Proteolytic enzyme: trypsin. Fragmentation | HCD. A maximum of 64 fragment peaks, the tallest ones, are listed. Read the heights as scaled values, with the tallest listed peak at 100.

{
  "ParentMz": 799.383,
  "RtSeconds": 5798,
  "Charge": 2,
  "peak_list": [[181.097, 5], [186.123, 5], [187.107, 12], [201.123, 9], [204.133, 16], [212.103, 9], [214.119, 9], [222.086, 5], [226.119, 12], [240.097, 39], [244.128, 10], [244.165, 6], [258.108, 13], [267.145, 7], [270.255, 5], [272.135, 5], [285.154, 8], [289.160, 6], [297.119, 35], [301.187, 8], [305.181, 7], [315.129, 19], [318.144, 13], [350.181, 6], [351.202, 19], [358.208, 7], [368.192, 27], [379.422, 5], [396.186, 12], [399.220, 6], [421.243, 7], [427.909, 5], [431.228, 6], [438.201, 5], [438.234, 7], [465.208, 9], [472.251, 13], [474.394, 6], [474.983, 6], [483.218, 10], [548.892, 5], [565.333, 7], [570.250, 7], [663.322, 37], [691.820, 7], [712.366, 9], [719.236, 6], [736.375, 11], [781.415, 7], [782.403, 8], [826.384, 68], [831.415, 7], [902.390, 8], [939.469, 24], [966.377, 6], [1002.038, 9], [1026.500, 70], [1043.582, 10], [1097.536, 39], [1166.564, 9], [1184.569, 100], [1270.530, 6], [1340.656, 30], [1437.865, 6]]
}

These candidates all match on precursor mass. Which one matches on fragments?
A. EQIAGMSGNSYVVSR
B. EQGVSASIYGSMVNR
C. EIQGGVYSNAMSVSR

B = EQGVSASIYGSMVNR. Matches among the b and y ions: 2 for A, 10 for B and 0 for C.

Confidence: almost certain
Interpreted peaks:
- 289.160: y2
- 663.322: y6
- 826.384: y7
- 939.469: y8
- 1026.500: y9
- 1097.536: y10
- 1184.569: y11
- 1340.656: y13
- 258.108: b2
- 315.129: b3
- 272.135: y2-NH3
- 1166.564: y11-H2O
- 240.097: b2-H2O
- 297.119: b3-H2O
- 396.186: b4-H2O
- 483.218: b5-H2O
- 186.123: int. VN-CO
- 187.107: int. VS
- 201.123: int. SI
- 214.119: int. VN
- 226.119: int. GVS-H2O
- 244.128: int. GVS
- 285.154: int. QGV
- 318.144: int. SMV